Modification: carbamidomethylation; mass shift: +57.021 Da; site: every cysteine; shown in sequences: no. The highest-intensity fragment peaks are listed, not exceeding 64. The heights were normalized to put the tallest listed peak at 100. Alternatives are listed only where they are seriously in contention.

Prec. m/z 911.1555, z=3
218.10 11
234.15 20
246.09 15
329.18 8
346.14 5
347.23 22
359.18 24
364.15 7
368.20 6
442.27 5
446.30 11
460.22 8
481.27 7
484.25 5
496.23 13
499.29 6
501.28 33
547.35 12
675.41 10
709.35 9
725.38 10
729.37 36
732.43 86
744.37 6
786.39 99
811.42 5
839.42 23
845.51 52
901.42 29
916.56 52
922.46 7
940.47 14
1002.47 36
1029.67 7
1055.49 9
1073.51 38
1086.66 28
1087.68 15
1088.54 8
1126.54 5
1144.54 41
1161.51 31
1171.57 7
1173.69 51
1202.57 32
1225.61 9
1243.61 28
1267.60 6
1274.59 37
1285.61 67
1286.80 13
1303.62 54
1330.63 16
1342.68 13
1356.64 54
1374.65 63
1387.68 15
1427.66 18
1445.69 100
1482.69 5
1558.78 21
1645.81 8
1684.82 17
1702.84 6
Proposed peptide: NPFHPFVTFDTAALSGLALGQTVLSK, probability 99%
Formula: C127H195N31O36
Monoisotopic mass: 2730.4381 Da
Precursor error: +2.4 ppm
Share of listed intensity explained: 58%
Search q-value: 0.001
Protein match: Ribonuclease T (rnt, A0A330GBP3)
Residues: 141-166
Precursor neutral mass: 2730.445 Da
Annotated peaks: y2 234.15, internal QTV 329.18, internal TFD-18 346.14, y3 347.23, b3 359.18, internal TFD 364.15, internal QTVL 442.27, y4 446.30, b4 496.23, y5 547.35, y6 675.41, internal PFHPFV 725.38, y7 732.43, b7 839.42, y8 845.51, y9 916.56, b8-18 922.46, b8 940.47, y11 1086.66, y12 1173.69, b10 1202.57, b11-18 1285.61, b11 1303.62, b12-18 1356.64, b12 1374.65, b13 1445.69, b14 1558.78, b15 1645.81, b16-18 1684.82, b16 1702.84

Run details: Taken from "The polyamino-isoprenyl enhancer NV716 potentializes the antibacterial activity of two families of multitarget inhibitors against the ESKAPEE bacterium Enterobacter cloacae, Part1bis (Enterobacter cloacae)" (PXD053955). The material is from Enterobacter cloacae. Recorded for this sample: strain: ATCC 23355; material: cell lysate; extract: streptavidin enrichment of click-labelled proteins. Proteins were proteolysed with trypsin. Note that the instrument was Q Exactive Plus. Where isotope peaks gave a fragment's charge, it was converted to its singly charged m/z.